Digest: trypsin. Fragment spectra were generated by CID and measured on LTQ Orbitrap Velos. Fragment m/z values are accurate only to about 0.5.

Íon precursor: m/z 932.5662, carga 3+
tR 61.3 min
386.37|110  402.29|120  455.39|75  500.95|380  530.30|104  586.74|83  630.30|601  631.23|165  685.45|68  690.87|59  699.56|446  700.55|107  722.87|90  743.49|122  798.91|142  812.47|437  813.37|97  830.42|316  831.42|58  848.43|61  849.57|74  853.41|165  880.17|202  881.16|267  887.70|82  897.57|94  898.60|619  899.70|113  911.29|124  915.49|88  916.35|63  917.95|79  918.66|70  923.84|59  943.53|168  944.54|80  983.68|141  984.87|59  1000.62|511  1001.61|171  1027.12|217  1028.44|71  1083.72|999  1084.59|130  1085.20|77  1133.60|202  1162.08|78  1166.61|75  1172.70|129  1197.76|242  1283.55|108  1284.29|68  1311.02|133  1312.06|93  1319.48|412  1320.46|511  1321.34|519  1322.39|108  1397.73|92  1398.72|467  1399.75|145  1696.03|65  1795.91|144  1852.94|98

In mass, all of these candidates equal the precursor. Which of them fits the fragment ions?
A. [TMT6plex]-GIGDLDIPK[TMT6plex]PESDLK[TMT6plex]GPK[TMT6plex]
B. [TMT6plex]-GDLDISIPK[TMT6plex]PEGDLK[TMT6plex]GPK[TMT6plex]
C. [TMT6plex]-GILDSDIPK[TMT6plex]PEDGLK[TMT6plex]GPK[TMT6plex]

Best fit: B
Ion matches (b and y): 9 for A, 24 for B and 19 for C.

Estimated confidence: 0.99
Annotated peaks:
1083.72: y14++
898.60: b13++
630.30: b4
1000.62: y5
1398.72: y9
699.56: b9++
812.47: b11++
500.95: y5++
830.42: b6
1197.76: y16++
1027.12: y13++
1133.60: b15++
1001.61: y5 13C
943.53: b7
631.23: b4 13C
1399.75: y9 13C
1795.91: b13
798.91: y16+++
983.68: y12++
1172.70: y7
743.49: b5
402.29: b2
530.30: y3
1397.73: b9
722.87: y14+++
915.49: a7
887.70: y4
944.54: b7 13C
917.95: y11-H2O++
1162.08: b16++
455.39: y2-H2O
685.45: y13+++
831.42: b6 13C